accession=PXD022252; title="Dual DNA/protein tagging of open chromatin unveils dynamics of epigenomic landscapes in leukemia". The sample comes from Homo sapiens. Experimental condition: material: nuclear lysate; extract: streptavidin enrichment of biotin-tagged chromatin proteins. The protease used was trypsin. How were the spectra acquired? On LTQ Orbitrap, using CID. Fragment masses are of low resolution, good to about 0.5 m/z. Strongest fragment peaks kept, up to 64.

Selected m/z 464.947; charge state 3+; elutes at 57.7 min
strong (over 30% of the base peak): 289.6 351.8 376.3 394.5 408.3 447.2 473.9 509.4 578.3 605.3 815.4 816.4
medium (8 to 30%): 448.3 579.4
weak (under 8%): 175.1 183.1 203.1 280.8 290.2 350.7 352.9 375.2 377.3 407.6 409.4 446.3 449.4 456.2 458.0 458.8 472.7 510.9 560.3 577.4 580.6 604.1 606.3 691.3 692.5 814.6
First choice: [+229.1629]-EVFPIMAK[+229.1629]
Certainty: 0.99
Alternatives: none
Matched intensity: 94%
Bond coverage: 5 of 7
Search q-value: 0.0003
Protein match: Mannose-1-phosphate guanylyltransferase catalytic subunit beta (GMPPB, Q9Y5P6)
Organism: Homo sapiens
Residues whose order the peaks leave open: E1-F3
Labelled peaks: [(289.6, "y3^2"), (351.8, "b4^2"), (376.3, "y1"), (377.3, "y1 M+1"), (394.5, "y5^2"), (408.3, "b5^2"), (447.2, "y2"), (448.3, "y2 M+1"), (473.9, "b6^2"), (509.4, "b7^2"), (577.4, "a3"), (578.3, "y3"), (579.4, "y3 M+1"), (605.3, "b3"), (606.3, "b3 M+1"), (691.3, "y4"), (692.5, "y4 M+1"), (815.4, "b5"), (816.4, "b5 M+1")]